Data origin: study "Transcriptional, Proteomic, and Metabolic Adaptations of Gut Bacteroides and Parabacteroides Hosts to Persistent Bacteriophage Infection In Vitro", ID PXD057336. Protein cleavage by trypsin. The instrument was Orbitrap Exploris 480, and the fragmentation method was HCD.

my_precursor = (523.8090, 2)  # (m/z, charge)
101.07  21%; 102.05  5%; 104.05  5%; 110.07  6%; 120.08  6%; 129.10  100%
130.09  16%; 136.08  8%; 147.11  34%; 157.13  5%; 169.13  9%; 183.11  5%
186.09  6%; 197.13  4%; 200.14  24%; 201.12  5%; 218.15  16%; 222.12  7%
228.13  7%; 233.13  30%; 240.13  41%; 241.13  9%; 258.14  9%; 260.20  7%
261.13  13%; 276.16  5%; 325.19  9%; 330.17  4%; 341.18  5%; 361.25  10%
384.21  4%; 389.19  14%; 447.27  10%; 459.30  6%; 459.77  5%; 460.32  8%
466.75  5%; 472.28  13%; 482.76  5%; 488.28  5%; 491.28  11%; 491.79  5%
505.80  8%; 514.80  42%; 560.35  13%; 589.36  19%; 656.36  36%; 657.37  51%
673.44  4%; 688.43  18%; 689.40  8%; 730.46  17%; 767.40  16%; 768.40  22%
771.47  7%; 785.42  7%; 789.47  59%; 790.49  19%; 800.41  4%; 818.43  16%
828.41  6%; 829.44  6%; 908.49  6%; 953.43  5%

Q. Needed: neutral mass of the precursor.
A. It is 1045.603 Da, since (m/z − 1.00728) × 2 gives that value.

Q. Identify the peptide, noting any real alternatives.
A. EKTVEVTLK
Posterior probability: 99%

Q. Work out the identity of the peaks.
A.
a1 102.05
y1-18 129.10
y1-17 130.09
y1 147.11
b2-18 240.13
b2 258.14
y2 260.20
internal TVE 330.17
b3-18 341.18
y3 361.25
y4 460.32
precursor-18^2+ 514.80
y5 589.36
y6 688.43
y7-18 771.47
y7 789.47

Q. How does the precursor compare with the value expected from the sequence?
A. theoretical_mz=523.8082; error=+1.5 ppm.

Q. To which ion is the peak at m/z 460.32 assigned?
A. The peak at m/z 460.32 belongs to y4, i.e. the last 4 residues (VTLK), charge 1+.

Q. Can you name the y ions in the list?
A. y1, y2, y3, y4, y5, y6 and y7.

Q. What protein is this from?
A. Serine protease (BT_1312, Q8A862, Bacteroides thetaiotaomicron), residues 394 to 402 (other genes whose proteins hold it: 8).